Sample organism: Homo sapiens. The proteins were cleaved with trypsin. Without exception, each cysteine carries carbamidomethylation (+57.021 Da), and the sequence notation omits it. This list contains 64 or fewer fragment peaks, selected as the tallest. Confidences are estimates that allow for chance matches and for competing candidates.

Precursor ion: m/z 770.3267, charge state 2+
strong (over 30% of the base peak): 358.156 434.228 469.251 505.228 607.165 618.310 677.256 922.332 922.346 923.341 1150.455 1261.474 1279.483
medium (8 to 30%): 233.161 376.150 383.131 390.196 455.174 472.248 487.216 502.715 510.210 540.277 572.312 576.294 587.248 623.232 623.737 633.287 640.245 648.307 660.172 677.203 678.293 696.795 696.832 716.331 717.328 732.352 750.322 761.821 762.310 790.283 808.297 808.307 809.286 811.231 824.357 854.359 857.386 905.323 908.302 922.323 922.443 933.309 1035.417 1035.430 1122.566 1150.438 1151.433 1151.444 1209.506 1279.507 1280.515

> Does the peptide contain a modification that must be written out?
Reportable modification: yes; phosphorylation on Y8.

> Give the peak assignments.
233.161 [a2+] | 390.196 [b3+] | 434.228 [y4+] | 487.216 [b4-H2O+] | 505.228 [b4+] | 618.310 [b5+] | 640.245 [y10++] | 677.256 [y5+] | 696.795 [y11++] | 732.352 [b6+] | 761.821 [prec-NH3++] | 790.283 [y6-H2O+] | 808.297 [y6+] | 922.332 [y7+] | 1035.417 [y8+] | 1150.455 [y9+] | 1261.474 [y10-H2O+] | 1279.483 [y10+]

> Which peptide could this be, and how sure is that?
FIEDLNMY[Phospho]EASK (98%)

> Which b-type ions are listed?
b3, b4, b5 and b6.

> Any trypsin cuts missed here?
No missed cleavages.

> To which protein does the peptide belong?
LIM domain-containing protein 1 (LIMD1, Q9UGP4), residues 14 to 25.

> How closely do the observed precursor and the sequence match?
The calculated m/z is 770.3255, so the error is +1.6 ppm.